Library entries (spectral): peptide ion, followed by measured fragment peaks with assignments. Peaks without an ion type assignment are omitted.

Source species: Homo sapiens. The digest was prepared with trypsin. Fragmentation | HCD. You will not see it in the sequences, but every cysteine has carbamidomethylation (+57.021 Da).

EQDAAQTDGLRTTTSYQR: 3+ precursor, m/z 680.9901
Peak: 892.434, Intensity: 1000 = y16 2+
Peak: 355.125, Intensity: 747 = b3-H2O
Peak: 763.882, Intensity: 625 = y13 2+
Peak: 799.400, Intensity: 615 = y14 2+
Peak: 699.849, Intensity: 465 = y12 2+
Peak: 834.916, Intensity: 432 = y15 2+
Peak: 240.098, Intensity: 396 = b2-H2O
Peak: 426.161, Intensity: 277 = b4-H2O
Peak: 591.813, Intensity: 256 = y10 2+
Peak: 755.367, Intensity: 213 = y6
Peak: 258.108, Intensity: 209 = b2
Peak: 649.331, Intensity: 201 = y11 2+
Peak: 102.055, Intensity: 128 = a1
Peak: 373.138, Intensity: 114 = b3
Peak: 175.120, Intensity: 100 = y1
Peak: 230.116, Intensity: 88 = a2
Peak: 497.207, Intensity: 70 = b5-H2O
Peak: 654.330, Intensity: 46 = y5
Chance of being right: 99%